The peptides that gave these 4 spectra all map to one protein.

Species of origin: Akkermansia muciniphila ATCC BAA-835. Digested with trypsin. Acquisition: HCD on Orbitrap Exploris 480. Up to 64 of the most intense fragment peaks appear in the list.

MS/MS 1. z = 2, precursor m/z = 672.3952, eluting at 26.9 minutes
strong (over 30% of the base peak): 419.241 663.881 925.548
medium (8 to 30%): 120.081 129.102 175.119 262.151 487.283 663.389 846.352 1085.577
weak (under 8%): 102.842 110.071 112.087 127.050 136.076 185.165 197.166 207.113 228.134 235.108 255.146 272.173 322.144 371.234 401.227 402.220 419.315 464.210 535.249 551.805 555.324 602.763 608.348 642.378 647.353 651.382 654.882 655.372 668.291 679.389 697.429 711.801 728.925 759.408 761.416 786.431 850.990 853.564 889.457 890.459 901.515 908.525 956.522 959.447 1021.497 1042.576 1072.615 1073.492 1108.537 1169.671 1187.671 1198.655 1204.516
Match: KIEGIRLDFPR
P(correct): 99%
Competing matches: none
Assignments:
* 112.087 = Imm-R-NH3
* 120.081 = Imm-F
* 175.119 = y1
* 255.146 = y2-NH3
* 272.173 = y2
* 371.234 = b3
* 419.241 = y3
* 487.283 = y8++
* 551.805 = y9++
* 608.348 = y10++
* 647.353 = y5
* 663.389 = precursor-H2O++
* 663.881 = precursor-NH3++
* 786.431 = y6-NH3
* 908.525 = b8-NH3
* 925.548 = b8
* 1072.615 = b9
* 1085.577 = y9-NH3
* 1169.671 = b10
* 1198.655 = y10-NH3

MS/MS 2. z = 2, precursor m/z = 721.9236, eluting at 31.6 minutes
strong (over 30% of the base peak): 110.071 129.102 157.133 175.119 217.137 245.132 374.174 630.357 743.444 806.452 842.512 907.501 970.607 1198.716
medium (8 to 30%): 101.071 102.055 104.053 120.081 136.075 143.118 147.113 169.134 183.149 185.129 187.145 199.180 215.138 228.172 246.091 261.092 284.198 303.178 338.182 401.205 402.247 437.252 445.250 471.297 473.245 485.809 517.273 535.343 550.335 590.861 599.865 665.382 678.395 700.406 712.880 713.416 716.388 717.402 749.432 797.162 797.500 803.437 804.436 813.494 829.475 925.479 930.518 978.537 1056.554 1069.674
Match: IMEVKVLLDVQR
P(correct): 99%
Competing matches: none
Assignments:
* 101.071 = Imm-Q
* 102.055 = Imm-E
* 104.053 = Imm-M
* 175.119 = y1
* 217.137 = a2
* 228.172 = internal VK
* 245.132 = b2
* 261.092 = internal ME
* 303.178 = y2
* 374.174 = b3
* 402.247 = y3
* 445.250 = a4
* 473.245 = b4
* 485.809 = y8++
* 517.273 = y4
* 535.343 = y9++
* 590.861 = y10-H2O++
* 599.865 = y10++
* 630.357 = y5
* 665.382 = y11++
* 700.406 = b6
* 713.416 = precursor-NH3++
* 743.444 = y6
* 813.494 = b7
* 842.512 = y7
* 970.607 = y8
* 1069.674 = y9
* 1198.716 = y10
Apparently also in the isolation window: AIDTLKLEGDEATGAQIVYR, 3+, precursor 721.72. Ions: b2 185.129, y2 338.182, b4 401.205, y3 437.252, y4 550.335, y5 678.395, y6 749.432, y7 806.452, y8 907.501, y9 978.537, b10 1056.554

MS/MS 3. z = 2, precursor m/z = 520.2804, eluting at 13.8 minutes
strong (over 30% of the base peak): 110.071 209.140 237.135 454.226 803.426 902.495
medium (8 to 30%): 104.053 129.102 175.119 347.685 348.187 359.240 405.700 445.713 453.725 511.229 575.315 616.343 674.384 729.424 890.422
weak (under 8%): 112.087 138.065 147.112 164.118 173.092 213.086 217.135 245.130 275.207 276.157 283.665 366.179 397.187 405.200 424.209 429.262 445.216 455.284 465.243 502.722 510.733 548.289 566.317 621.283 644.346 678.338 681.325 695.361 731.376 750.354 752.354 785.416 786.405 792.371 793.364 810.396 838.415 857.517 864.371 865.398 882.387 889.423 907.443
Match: HVEVTDAIR
P(correct): 99%
Competing matches: none
Assignments:
* 110.071 = Imm-H
* 112.087 = Imm-R-NH3
* 175.119 = y1
* 209.140 = a2
* 237.135 = b2
* 359.240 = y3
* 366.179 = b3
* 465.243 = b4
* 575.315 = y5
* 674.384 = y6
* 681.325 = b6
* 752.354 = b7
* 785.416 = y7-H2O
* 786.405 = y7-NH3
* 803.426 = y7
* 902.495 = y8

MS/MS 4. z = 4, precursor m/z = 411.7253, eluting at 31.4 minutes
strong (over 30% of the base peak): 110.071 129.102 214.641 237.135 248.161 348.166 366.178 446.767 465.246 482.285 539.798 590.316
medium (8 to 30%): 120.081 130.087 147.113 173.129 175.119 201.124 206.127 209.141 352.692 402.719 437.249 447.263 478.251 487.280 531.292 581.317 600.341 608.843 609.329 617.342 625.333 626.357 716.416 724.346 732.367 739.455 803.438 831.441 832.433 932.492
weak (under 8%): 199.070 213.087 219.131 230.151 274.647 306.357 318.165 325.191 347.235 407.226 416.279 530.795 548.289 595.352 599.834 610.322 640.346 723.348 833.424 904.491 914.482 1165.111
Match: HVEVTDAIREFVTK
P(correct): 99%
Competing matches: none
Assignments:
* 110.071 = Imm-H
* 120.081 = Imm-F
* 129.102 = y1-H2O
* 130.087 = y1-NH3
* 147.113 = y1
* 173.129 = internal VT-CO
* 201.124 = internal VT
* 209.141 = a2
* 230.151 = y2-H2O
* 237.135 = b2
* 248.161 = y2
* 274.647 = b5-H2O++
* 348.166 = b3-H2O
* 352.692 = y12++++
* 366.178 = b3
* 407.226 = precursor-H2O++++
* 437.249 = a4
* 446.767 = y7++
* 465.246 = b4
* 482.285 = y8++
* 530.795 = y9-H2O++
* 531.292 = y9-H2O++ isotope
* 539.798 = y9++
* 548.289 = b5-H2O
* 581.317 = y10-H2O++

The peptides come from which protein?
Ribosome hibernation promoting factor (Amuc_0999, B2UQU2).

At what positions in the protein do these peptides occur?
HVEVTDAIR (16-24), HVEVTDAIREFVTK (16-29), KIEGIRLDFPR (30-40), IMEVKVLLDVQR (41-52).

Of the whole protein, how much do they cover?
Sequence coverage: 37/197 residues, 19%.